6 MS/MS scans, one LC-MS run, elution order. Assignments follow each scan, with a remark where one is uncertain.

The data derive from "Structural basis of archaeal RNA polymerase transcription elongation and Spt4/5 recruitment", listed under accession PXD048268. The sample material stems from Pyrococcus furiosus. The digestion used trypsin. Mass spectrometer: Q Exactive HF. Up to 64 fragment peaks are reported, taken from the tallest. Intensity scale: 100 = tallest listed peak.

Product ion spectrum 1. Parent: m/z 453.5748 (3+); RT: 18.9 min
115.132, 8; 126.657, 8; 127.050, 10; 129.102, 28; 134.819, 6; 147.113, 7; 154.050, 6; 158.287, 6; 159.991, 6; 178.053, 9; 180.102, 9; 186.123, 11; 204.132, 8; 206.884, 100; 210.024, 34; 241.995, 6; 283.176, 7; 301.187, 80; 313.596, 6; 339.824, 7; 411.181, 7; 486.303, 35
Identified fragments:
mz,ion
129.10,y1-H2O
147.11,y1
186.12,y2-H2O
204.13,y2
283.18,y3-H2O
301.19,y3
486.30,y5
Putative IDs:
  GDLM[Oxidation]AGNVVGKPGK (good, 90%)

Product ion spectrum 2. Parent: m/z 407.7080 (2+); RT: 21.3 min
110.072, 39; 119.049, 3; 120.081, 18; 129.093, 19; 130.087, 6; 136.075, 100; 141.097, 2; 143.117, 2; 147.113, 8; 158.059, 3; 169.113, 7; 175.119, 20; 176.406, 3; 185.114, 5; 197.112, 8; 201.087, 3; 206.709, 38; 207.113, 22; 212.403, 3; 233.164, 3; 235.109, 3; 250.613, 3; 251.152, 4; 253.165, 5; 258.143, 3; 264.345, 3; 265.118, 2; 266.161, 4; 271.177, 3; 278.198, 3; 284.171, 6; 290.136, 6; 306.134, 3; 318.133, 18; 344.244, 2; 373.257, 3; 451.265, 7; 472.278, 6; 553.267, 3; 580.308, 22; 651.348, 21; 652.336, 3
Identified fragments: no assignments
Putative IDs: no reliable match

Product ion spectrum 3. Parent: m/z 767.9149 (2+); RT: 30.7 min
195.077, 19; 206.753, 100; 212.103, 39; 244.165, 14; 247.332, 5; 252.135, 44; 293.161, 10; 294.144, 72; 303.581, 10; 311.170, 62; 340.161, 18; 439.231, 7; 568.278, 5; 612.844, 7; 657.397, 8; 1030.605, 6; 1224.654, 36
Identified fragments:
mz,ion
195.08,b2-NH3
212.10,b2
244.17,y2
293.16,b3-H2O
294.14,b3-NH3
311.17,b3
340.16,PGGQ internal
439.23,PGGQV internal
612.84,y12++
657.40,y6
1224.65,y12
Putative IDs:
  NPVPGGQVEVSLNPK (good, 90%)

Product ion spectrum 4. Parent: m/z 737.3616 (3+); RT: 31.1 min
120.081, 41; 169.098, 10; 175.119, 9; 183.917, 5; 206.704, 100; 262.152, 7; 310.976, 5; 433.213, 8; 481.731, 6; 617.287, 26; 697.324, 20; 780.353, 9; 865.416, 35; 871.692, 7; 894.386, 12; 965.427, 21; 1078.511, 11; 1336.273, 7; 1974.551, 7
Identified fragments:
mz,ion
169.10,PA internal
175.12,y1
262.15,y2
433.21,b8++
481.73,b9++
617.29,y5
780.35,y6
865.42,b8
894.39,y7
965.43,y8
1078.51,y9
Putative IDs:
  TLHVDNANPAVIANYPEESR (good, 90%)

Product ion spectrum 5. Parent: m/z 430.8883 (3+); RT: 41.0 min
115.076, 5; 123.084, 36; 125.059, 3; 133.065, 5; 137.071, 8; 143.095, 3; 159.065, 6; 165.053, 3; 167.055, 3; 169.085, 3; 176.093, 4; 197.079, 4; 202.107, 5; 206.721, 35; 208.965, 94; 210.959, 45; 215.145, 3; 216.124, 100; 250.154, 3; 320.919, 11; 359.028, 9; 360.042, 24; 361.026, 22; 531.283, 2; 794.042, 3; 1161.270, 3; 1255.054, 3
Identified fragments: no assignments
Putative IDs: no peptide assigned

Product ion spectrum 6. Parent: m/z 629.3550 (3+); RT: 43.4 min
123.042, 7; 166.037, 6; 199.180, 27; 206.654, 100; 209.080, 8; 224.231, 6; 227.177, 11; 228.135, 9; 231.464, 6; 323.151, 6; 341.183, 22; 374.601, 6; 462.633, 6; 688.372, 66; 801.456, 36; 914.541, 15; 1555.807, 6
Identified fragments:
mz,ion
199.18,a2
227.18,b2
228.14,LN internal
688.37,y6
801.46,y7
914.54,y8
Putative IDs:
  ILNITQM[Oxidation]AALLGQQSIR (good, 90%)